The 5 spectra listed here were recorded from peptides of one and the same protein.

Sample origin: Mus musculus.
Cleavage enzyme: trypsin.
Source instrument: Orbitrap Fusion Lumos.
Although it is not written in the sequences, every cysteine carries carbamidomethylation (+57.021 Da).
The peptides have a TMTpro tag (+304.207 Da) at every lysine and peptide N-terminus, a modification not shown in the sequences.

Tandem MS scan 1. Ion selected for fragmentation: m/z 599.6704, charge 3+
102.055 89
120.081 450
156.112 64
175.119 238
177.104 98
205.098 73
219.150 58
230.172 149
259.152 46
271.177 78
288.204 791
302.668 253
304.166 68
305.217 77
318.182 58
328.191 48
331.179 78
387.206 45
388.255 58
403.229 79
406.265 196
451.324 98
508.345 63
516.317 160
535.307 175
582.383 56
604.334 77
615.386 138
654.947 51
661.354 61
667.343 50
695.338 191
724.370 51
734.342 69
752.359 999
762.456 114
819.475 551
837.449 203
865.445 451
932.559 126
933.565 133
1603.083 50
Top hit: TECGLLGFVLDLR, very high, 99%
Labelled peaks: E immonium 102.06, F immonium 120.08, y1 175.12, int GF-CO 177.10, int GF 205.10, y2-NH3 271.18, y2 288.20, int GFV 304.17, intact tag 305.22, int LGF 318.18, int VLD 328.19, y3 403.23, b1 406.27, y4 516.32, b2 535.31, y5 615.39, a3 667.34, b3 695.34, a4 724.37, b4-H2O 734.34, b4 752.36, y6 762.46, y7 819.48, a5 837.45, b5 865.45, y8 932.56, y8 13C 933.57

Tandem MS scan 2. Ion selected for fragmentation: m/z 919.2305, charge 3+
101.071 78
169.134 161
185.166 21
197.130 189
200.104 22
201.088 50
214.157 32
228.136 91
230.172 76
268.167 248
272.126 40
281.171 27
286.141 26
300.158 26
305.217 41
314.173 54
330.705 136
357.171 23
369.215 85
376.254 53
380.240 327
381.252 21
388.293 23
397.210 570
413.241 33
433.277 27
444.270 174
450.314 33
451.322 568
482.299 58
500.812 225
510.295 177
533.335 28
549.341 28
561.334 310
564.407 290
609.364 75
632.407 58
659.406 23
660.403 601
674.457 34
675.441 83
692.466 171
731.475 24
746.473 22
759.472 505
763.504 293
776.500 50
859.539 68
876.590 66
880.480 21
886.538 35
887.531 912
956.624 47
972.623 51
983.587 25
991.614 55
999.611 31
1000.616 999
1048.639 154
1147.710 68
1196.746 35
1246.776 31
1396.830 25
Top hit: AGQVVQIPVAEIVVGDIAQIK, very high, 99%
Labelled peaks: Q immonium 101.07, int PV-CO 169.13, int PV 197.13, int AQ 200.10, int AE 201.09, int QV 228.14, int PVA 268.17, int VGD 272.13, int GDI 286.14, int VAE 300.16, intact tag 305.22, int AEI 314.17, b1 376.25, int IPVA 381.25, int PVAE 397.21, int VAEI 413.24, b2 433.28, y1 451.32, int PVAEI 510.30, a3 533.34, b3 561.33, y2 564.41, int PVAEIV 609.36, a4 632.41, b4 660.40, y3-H2O 674.46, y3-NH3 675.44, y3 692.47, a5 731.48, y4-NH3 746.47, b5 759.47, y4 763.50, a6 859.54, y5 876.59, b6 887.53, a7 972.62, b7-NH3 983.59, y6 991.61, b7 1000.62, y7 1048.64, y8 1147.71, b9 1196.75, y9 1246.78, b11 1396.83

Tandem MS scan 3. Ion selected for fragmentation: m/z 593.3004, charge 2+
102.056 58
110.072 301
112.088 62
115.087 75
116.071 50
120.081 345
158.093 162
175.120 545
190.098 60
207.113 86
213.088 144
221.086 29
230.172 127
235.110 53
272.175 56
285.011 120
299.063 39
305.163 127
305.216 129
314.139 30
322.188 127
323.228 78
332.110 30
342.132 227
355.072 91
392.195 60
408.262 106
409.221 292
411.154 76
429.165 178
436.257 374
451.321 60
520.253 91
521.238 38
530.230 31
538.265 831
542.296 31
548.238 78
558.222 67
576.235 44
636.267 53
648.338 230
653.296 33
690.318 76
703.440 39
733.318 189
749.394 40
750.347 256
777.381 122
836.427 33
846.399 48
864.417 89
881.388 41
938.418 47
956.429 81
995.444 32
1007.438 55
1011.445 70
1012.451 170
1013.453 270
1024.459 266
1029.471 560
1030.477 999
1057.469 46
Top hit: MPDESFR, very high, 99%
Labelled peaks: E immonium 102.06, R-NH3 immonium 112.09, F immonium 120.08, y1-NH3 158.09, y1 175.12, int SF-CO 207.11, int PD 213.09, int SF 235.11, y2-NH3 305.16, intact tag 305.22, y2 322.19, int DES 332.11, int PDE 342.13, y3-NH3 392.20, a1 408.26, y3 409.22, int PDES 429.17, b1 436.26, y4-H2O 520.25, y4-NH3 521.24, y4 538.27, int PDESF 576.24, y5-NH3 636.27, b3 648.34, y5 653.30, y6-NH3 733.32, y6 750.35, b4 777.38, b5-H2O 846.40, b5 864.42

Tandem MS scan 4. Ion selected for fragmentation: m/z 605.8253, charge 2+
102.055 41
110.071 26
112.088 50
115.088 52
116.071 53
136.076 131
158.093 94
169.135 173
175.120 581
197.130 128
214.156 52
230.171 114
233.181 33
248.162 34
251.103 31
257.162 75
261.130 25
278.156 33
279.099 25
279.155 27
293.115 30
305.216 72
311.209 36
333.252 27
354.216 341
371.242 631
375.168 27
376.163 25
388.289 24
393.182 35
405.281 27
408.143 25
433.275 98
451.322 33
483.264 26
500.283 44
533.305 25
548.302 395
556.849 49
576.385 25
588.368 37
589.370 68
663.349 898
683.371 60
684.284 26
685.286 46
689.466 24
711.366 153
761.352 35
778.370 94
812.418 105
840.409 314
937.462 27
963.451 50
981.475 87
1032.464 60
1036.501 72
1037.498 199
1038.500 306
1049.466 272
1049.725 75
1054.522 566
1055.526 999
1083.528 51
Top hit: QDYEPVR, very high, 99%
Labelled peaks: E immonium 102.06, R-NH3 immonium 112.09, Y immonium 136.08, y1-NH3 158.09, int PV-CO 169.14, y1 175.12, int PV 197.13, int DY-CO 251.10, y2-NH3 257.16, int DY 279.10, int YE 293.12, intact tag 305.22, y3-NH3 354.22, y3 371.24, a1 405.28, int DYE 408.14, b1 433.28, y4 500.28, b2 548.30, y5 663.35, a3 683.37, b3 711.37, y6-NH3 761.35, y6 778.37, a4 812.42, b4 840.41, b5 937.46

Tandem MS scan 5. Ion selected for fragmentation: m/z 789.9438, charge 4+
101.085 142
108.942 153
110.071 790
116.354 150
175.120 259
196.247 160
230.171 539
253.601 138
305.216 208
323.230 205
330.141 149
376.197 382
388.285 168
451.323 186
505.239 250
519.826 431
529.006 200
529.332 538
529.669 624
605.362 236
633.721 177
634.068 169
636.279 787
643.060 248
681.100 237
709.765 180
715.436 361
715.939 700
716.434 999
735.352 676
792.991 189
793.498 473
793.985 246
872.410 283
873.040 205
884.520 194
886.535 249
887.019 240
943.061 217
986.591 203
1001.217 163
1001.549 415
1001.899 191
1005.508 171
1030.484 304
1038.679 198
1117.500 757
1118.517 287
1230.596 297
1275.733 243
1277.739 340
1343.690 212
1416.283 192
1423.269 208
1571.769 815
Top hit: KSVDKDPMLLSGTHVMEGSGR, very high, 99%
Labelled peaks: H immonium 110.07, y1 175.12, intact tag 305.22, y4 376.20, y5 505.24, b4++ 519.83, b6+++ 529.33, b6+++ 13C 529.67, b8+++ 605.36, y6 636.28, b9+++ 643.06, b11+++ 709.77, y7 735.35, b6++ 793.50, y8 872.41, y10 1030.48, y11 1117.50, y12 1230.60, y13 1343.69, y15 1571.77

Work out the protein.
Plasma membrane calcium-transporting ATPase 2 (Atp2b2, Q9R0K7).

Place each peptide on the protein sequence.
AGQVVQIPVAEIVVGDIAQIK (197-217), KSVDKDPMLLSGTHVMEGSGR (250-270), TECGLLGFVLDLR (524-536), QDYEPVR (537-543), MPDESFR (570-576).

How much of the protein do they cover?
In residues: 69 of 1198, or 6%.